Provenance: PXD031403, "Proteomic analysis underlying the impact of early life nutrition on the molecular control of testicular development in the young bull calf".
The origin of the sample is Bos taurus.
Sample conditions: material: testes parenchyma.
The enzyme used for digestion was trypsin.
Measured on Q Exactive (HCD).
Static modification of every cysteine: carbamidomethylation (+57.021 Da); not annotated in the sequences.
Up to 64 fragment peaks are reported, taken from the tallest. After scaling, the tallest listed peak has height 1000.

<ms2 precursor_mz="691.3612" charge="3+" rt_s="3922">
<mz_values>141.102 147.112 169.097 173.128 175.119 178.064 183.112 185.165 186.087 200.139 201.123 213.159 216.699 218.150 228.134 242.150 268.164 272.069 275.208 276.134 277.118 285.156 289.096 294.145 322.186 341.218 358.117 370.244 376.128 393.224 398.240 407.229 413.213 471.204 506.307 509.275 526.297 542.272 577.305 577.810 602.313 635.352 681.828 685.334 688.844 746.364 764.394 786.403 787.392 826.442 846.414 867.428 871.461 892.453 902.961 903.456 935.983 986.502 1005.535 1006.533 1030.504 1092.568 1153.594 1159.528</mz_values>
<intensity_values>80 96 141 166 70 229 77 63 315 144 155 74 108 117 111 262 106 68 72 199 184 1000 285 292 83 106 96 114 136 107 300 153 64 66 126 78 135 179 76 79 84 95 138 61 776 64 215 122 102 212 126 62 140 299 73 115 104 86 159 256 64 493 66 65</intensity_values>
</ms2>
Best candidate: APVLSIDPPVHEGEQGIDAK
Conf.: fairly high
Modifications: none; Monoisotopic mass: 2071.0586 Da; Mass error: +1.5 ppm; Intensity explained: 19%; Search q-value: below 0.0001; Protein match: Enhancer of mRNA-decapping protein 3 (EDC3, E1BEA2); Location: 437-456; Protein's organism: Bos taurus; Precursor neutral mass: 2071.062 Da; Order taken from the database: A1-P2, S5-I6, P8-D18
Labelled peaks: 141.102 a2; 147.112 y1; 169.097 b2; 200.139 y2-H2O; 201.123 y2-NH3; 218.150 y2; 268.164 b3; 688.844 y13^2; 746.364 y14^2; 846.414 y16^2; 902.961 y17^2; 903.456 y17^2 iso1